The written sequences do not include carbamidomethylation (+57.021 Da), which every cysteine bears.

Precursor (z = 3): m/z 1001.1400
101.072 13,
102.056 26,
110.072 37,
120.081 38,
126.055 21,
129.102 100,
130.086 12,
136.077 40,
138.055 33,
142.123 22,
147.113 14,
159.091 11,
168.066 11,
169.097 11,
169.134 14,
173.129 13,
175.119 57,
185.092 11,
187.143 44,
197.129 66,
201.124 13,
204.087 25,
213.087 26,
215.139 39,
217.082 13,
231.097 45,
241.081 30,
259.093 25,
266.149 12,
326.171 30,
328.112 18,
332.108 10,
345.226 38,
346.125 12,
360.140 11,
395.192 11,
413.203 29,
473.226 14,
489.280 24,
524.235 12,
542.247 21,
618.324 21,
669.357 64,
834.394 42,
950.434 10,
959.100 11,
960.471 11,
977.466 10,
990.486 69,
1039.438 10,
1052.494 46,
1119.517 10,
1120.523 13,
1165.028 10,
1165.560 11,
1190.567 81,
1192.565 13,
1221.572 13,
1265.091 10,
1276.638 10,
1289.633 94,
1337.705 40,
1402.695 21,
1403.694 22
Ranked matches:
  LTEESLTSDAANDNHIVAEGVSEESLNR at M+1	40%
  LTEESLTSDAANDN[Deamidated]HIVAEGVSEESLNR	25%
  LTEESLTSDAAN[Deamidated]DNHIVAEGVSEESLNR	20%
Neutral mass: 3000.398 Da (M+1 peak)
Peaks accounted for under the best match: 175.119 -> y1, 489.280 -> y4, 618.324 -> y5, 834.394 -> y7, 990.486 -> y9, 1119.517 -> y10, 1190.567 -> y11, 1289.633 -> y12, 977.466 -> y18++, 215.139 -> b2, 473.226 -> b4, 197.129 -> b2-H2O, 326.171 -> b3-H2O, 542.247 -> b5-H2O, 187.143 -> a2, 173.129 -> internal SL-CO, 201.124 -> internal SL, 213.087 -> internal TE-H2O, 217.082 -> internal ES, 231.097 -> internal TE, 241.081 -> internal EE-H2O, 259.093 -> internal EE, 328.112 -> internal EES-H2O, 346.125 -> internal EES, 360.140 -> internal TEE, 102.056 -> Imm-E, 110.072 -> Imm-H, 1120.523 -> y10 isotope

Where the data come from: Sample source (organism): Homo sapiens. The digesting enzyme was trypsin. The method of fragmentation was HCD.